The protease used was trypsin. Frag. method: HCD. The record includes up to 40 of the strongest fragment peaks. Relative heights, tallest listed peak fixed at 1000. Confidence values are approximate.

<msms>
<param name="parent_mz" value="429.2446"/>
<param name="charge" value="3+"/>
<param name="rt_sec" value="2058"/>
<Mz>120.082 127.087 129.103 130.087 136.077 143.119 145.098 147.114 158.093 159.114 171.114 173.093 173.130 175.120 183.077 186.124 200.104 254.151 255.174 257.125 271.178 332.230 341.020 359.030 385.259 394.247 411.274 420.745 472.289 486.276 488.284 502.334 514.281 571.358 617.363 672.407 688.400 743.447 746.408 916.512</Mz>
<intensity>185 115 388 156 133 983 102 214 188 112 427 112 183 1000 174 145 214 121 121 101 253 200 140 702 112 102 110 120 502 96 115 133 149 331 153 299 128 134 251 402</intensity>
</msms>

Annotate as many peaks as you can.
- y1, 147.114
- y3, 332.230
- y5, 502.334
- y6, 617.363
- y7, 746.408
- y9, 916.512
- b2, 171.114
- y1-H2O, 129.103
- y1-NH3, 130.087
- y10-NH3(2+), 514.281
- a2, 143.119
- int AQG, 257.125

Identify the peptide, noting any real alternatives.
AVAQGIEDAVGKK, probability 0.99
Looks chimeric with: VSTVSLPR [z=2] - y1 175.120, y3 385.259, y4 472.289, y5 571.358, y6 672.407